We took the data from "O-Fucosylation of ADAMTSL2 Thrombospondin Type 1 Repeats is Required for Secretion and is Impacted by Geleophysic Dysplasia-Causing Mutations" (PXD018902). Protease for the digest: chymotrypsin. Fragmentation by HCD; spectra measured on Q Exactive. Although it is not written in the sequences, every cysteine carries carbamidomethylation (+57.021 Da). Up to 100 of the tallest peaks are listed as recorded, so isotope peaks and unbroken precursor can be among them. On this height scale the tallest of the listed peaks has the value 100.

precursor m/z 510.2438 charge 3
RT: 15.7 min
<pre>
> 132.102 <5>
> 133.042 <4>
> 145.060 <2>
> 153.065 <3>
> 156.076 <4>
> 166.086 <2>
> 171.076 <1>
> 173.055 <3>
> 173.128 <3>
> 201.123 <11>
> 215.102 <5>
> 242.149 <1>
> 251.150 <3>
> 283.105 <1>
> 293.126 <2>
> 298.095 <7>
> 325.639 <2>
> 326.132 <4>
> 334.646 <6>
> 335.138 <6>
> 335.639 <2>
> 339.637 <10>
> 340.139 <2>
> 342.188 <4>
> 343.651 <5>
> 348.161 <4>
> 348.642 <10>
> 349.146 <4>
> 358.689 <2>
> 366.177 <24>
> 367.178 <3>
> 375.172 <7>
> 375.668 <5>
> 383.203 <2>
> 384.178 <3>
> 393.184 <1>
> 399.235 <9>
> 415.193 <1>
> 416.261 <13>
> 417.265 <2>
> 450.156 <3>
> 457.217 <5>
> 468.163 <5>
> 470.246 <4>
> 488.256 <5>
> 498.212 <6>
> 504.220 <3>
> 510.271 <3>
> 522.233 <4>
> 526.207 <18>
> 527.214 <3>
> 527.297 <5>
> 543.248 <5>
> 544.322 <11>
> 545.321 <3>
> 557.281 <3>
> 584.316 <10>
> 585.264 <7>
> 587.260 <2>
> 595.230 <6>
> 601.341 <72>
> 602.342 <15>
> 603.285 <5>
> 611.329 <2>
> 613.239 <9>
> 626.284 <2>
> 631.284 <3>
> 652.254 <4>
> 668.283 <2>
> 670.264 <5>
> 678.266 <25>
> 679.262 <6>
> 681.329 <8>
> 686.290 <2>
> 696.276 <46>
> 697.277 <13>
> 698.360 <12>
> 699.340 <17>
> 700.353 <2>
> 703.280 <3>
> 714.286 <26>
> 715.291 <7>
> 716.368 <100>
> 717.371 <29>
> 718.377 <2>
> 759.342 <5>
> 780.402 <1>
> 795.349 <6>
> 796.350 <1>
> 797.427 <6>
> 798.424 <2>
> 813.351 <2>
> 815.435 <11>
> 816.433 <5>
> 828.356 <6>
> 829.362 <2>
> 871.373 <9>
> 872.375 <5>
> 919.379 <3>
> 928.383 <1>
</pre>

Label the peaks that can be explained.
y1 (132.102); y3 (416.261); y4 (544.322); y5 (601.341); y6 (716.368); y6²⁺ (358.689); y7 (815.435); b3 (366.177); b4 (526.207); b5 (613.239); b6 (714.286); b7 (813.351); b8 (928.383); y2-H2O (242.149); y3-NH3 (399.235); y4-NH3 (527.297); y5-NH3 (584.316); y6-H2O (698.360); y6-NH3 (699.340); y7-H2O (797.427); b5-H2O (595.230); b6-H2O (696.276); b6-H2O²⁺ (348.642); b7-H2O (795.349); b11-H2O²⁺ (626.284); a2 (201.123); a4 (498.212); a6 (686.290); internal DG-CO (145.060); internal DG (173.055); internal VD (215.102); internal LH (251.150); internal HC (298.095); internal GQR (342.188); internal DGQR (457.217); internal GQRQ (470.246); imm(C(cam)) (133.042); b6-H2O²⁺ M+1 (349.146); b3 M+1 (367.178); y3 M+1 (417.265); b4 M+1 (527.214); y4 M+1 (545.321); y5 M+1 (602.342); b6-H2O M+1 (697.277); b6 M+1 (715.291); y6 M+1 (717.371); y6 M+2 (718.377); b7-H2O M+1 (796.350); y7-H2O M+1 (798.424); y7 M+1 (816.433)

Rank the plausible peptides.
DLHCSTVDGQRQL
Probability: 99%
Lower-ranked matches: none in contention

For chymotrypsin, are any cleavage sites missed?
1, located after L2.

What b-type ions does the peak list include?
b3, b4, b5, b6, b7 and b8.

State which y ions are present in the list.
y1, y3, y4, y5, y6 and y7.

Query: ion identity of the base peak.
The identity of the m/z 716.368 peak is y6: the last 6 residues (DGQRQL), charge 1+.